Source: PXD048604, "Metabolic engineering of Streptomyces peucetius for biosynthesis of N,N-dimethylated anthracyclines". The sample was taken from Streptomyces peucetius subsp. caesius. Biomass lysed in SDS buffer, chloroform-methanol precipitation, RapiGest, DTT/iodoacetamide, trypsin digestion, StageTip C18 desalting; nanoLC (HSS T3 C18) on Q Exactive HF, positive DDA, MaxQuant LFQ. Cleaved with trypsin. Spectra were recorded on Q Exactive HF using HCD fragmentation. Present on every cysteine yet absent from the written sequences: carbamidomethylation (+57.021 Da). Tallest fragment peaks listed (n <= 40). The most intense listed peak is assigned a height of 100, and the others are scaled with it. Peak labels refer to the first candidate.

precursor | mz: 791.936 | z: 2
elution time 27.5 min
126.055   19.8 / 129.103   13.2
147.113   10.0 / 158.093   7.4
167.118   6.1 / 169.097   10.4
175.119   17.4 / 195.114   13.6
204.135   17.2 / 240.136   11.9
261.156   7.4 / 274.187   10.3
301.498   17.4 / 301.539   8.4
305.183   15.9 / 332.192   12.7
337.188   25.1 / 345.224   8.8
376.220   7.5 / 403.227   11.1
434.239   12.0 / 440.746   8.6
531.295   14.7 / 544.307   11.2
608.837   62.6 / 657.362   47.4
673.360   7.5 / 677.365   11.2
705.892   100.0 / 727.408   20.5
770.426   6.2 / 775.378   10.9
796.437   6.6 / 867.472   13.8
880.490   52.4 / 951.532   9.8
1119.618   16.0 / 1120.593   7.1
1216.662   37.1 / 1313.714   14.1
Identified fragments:
147.11	y1
204.14	y2
305.18	y3
376.22	y4
544.31	y6
880.49	y10
440.75	y10++
951.53	y11
1119.62	y13
1216.66	y14
608.84	y14++
1313.71	y15
657.36	y15++
705.89	y16++
129.10	y1-H2O
167.12	int. PP-CO
169.10	int. PA
195.11	int. PP
240.14	int. PAA
337.19	int. PPAA
434.24	int. PPPAA
531.30	int. PPPPAA
Best hit: ATPPPPAAPPAAPAATGK (confidence 0.99)
Modifications: none; Chemical formula: C72H115N19O21; Calculated monoisotopic mass: 1581.8515 Da; Share of listed intensity explained: 72%; Bonds covered: 11 of 17; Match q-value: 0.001; Measured neutral mass: 1581.857 Da; Cleavage: one end was not made by the enzyme